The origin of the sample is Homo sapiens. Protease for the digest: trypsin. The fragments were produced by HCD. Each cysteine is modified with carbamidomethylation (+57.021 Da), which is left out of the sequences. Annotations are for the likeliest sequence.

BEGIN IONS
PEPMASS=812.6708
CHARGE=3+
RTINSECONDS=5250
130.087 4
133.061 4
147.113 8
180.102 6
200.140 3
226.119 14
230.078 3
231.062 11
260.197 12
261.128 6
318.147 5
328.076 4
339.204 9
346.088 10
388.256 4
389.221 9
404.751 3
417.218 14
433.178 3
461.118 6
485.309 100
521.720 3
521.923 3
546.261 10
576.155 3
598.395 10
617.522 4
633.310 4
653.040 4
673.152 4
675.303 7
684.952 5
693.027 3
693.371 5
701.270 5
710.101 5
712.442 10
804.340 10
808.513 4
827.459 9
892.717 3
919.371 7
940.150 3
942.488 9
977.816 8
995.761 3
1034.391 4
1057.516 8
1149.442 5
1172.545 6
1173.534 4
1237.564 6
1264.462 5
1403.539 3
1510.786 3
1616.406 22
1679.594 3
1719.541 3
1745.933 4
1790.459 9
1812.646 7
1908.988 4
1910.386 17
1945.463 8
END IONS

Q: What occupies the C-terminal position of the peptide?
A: Lysine (K)

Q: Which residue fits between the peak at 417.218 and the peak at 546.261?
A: Here the gap is 129.043, a match for glutamate (E) with its residue mass of 129.043.

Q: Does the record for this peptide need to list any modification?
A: Yes. To report: oxidation on M2.

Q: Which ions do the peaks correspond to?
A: 485.309: y4; 417.218: b4; 226.119: int. PQ; 260.197: y2; 231.062: int. DD; 546.261: b5; 804.340: b7; 712.442: y6; 598.395: y5; 346.088: int. DDD; 389.221: a4; 942.488: y8; 339.204: int. LPQ; 827.459: y7; 147.113: y1; 1057.516: y9; 919.371: b8; 675.303: b6; 261.128: b2; 1172.545: y10; 461.118: int. DDDD; 318.147: b3; 1264.462: b11; 130.087: y1-NH3; 1034.391: b9; 388.256: y3; 230.078: int. DN; 433.178: int. M[Oxidation]GVE

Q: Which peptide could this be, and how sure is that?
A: IM[Oxidation]GVEEEDDDDDDDDNLPQLK
How sure: near certain, 99%
Competing matches: none close

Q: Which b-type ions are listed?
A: b2, b3, b4, b5, b6, b7, b8, b9 and b11.

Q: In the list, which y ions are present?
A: y1, y2, y3, y4, y5, y6, y7, y8, y9 and y10.

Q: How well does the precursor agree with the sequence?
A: The error is +4.1 ppm relative to the theoretical m/z of 812.6675.

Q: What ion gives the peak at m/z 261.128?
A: m/z 261.128 is due to b2, that is, the first 2 residues (IM), charge 1+.